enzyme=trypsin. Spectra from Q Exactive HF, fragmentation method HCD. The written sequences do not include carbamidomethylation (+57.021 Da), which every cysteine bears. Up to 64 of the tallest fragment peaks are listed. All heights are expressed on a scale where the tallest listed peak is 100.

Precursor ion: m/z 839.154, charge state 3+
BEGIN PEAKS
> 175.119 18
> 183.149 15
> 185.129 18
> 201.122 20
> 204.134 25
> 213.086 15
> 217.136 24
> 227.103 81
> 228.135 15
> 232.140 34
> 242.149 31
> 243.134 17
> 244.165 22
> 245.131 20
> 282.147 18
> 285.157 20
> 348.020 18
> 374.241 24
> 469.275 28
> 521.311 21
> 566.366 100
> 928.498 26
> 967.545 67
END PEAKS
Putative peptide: IAGINIPDHKHTVIALTSIFGIGK
Estimated probability: 90%
PTMs: none; Chemical formula: C116H191N31O31; Explained intensity: 37%; Cleavages seen: 7 of 23; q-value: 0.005; Neutral mass: 2514.440 Da; Stretches of unproven order: I1-A2, I4-N5, P7-I19, G21-I22, G23-K24
Peak annotations:
185.129  b2+
204.134  y2+
228.135  int(GIG)
242.149  b3+
285.157  int(GIN)
374.241  y4+
469.275  b5+
521.311  y5+
967.545  y18++